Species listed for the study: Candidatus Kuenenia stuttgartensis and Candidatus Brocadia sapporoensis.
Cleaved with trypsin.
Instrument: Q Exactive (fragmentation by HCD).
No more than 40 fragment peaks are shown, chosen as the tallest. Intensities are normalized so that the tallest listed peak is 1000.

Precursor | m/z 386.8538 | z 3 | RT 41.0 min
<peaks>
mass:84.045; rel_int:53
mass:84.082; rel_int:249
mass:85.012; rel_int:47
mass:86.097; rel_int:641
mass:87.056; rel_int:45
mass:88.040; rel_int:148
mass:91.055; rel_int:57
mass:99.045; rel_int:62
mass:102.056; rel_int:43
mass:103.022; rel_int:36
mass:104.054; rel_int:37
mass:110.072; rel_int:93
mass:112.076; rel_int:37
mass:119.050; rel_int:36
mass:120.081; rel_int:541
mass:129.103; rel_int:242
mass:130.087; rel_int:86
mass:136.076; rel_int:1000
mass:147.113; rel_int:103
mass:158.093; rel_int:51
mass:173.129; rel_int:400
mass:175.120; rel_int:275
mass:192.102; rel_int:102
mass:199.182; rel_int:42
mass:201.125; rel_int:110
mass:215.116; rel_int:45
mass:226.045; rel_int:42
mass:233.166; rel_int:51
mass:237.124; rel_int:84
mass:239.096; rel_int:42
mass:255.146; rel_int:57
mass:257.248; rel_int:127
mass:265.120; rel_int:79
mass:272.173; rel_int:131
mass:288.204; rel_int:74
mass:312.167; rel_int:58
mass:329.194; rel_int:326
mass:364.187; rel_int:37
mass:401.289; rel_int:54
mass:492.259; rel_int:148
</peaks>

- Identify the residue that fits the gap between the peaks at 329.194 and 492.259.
  Between the peaks lies a gap of 163.065, matching tyrosine (Y), for which the residue mass is 163.063.

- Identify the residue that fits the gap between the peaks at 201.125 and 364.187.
  A residue mass of 163.063, that of tyrosine (Y), matches the observed gap of 163.062.

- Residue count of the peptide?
  Residue count: 10.

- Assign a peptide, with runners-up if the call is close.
  SIYTSDYGPR
Chance of being right: 99%
Alternatives: none close

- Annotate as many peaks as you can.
  86.097	immonium L/I
88.040	immonium D
136.076	immonium Y
158.093	y1-NH3
173.129	a2
175.120	y1
201.125	b2
237.124	int. YT-CO
255.146	y2-NH3
265.120	int. YT
272.173	y2
312.167	y3-NH3
329.194	y3
364.187	b3
492.259	y4

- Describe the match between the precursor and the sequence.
  Theory gives m/z 386.8524; the error is then +3.7 ppm.